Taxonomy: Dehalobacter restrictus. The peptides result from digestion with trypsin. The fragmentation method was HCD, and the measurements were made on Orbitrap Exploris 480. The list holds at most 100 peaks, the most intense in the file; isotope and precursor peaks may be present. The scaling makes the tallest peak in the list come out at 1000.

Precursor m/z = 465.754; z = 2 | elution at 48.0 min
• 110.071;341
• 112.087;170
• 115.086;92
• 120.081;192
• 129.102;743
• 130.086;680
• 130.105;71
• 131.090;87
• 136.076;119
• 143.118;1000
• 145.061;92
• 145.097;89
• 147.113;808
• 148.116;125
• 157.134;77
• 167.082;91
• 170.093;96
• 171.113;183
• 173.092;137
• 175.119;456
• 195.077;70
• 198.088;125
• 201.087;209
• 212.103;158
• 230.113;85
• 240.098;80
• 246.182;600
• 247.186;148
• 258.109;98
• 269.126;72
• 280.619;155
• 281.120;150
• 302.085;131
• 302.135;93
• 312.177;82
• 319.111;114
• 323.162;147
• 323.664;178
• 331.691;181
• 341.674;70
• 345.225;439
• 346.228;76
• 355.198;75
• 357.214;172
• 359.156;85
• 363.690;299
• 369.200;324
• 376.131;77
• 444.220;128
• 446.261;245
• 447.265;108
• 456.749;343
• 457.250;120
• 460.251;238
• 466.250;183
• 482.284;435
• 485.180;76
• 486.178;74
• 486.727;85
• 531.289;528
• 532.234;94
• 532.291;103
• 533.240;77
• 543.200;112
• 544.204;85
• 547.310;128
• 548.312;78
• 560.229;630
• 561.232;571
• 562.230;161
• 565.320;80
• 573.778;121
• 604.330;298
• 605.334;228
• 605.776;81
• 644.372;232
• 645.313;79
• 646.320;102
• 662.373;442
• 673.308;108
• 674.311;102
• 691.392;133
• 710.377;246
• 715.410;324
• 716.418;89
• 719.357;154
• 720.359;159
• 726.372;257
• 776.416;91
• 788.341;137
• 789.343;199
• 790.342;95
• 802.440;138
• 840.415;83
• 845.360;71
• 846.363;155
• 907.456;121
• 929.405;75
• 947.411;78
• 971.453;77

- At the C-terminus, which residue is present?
  R, that is, arginine.

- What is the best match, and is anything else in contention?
  QSALADIGR
Match confidence: 99%

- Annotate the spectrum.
  y1: 175.12
y3: 345.23
y4: 460.25
y5: 531.29
y6: 644.37
y7: 715.41
y8: 802.44
b2-H2O: 198.09
b3-H2O: 269.13
parent-H2O^2: 456.75
R-NH3 immonium: 112.09
y3 M+1: 346.23
parent-H2O^2 M+1: 457.25
y5 M+1: 532.29
y7 M+1: 716.42

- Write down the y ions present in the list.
  y1, y3, y4, y5, y6, y7 and y8.

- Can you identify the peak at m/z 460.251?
  You are looking at y4 at m/z 460.251, which corresponds to the last 4 residues (DIGR), charge 1+.

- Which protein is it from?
  ATP synthase subunit b (atpF, A0A857DMS8), residues 127 to 135.

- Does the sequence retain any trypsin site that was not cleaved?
  No, none.